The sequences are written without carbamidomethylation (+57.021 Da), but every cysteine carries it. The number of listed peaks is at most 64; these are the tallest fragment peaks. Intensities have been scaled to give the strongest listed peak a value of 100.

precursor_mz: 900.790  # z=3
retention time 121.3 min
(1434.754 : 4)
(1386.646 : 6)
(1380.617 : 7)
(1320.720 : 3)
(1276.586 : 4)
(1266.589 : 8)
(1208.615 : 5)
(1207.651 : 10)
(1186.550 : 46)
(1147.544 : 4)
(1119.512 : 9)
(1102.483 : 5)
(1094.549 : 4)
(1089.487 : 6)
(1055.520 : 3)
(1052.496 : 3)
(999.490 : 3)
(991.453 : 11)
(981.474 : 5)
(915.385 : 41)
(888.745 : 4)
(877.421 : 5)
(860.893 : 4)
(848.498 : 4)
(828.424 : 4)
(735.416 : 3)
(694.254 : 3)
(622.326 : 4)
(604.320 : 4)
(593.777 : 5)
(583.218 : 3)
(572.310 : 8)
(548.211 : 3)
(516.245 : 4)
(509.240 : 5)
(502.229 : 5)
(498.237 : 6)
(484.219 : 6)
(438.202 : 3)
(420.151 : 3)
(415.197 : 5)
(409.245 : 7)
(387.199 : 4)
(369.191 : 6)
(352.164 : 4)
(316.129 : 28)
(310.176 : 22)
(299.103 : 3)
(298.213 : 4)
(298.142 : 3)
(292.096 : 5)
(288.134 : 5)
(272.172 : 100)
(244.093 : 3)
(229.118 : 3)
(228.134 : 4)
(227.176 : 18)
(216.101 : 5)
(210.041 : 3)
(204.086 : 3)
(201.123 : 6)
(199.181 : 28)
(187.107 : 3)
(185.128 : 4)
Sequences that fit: {"LLATQAHLGSTNLNFQM(diox)QQYVYK": 0.90}
Elemental formula: C120H186N32O37S
Calculated monoisotopic mass: 2699.3377 Da
Explained intensity: 30%
Cleavages seen: 13 of 22
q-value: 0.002
Protein match: Small ribosomal subunit protein uS2 (rps-0, P46769)
Taxon: Caenorhabditis elegans
Neutral mass: 2699.348 Da
Order taken from the database: T4-H7, G9-N12, Y22-K23
Matched peaks:
199.181 a2
227.176 b2
298.213 b3
310.176 y2
409.245 y3
548.211 int(QM(diox)QQ)
572.310 y4
583.218 int(M(diox)QQY)
604.320 b12++
735.416 b7
828.424 y6
848.498 b8
991.453 y7
1102.483 y8-NH3
1119.512 y8
1207.651 b12
1266.589 y9
1320.720 b13
1380.617 y10
1434.754 b14

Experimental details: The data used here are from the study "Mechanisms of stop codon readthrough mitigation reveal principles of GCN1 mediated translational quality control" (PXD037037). The study's record names Caenorhabditis elegans and Homo sapiens. The peptides result from digestion with trypsin. Fragmentation by HCD; spectra measured on Q Exactive HF.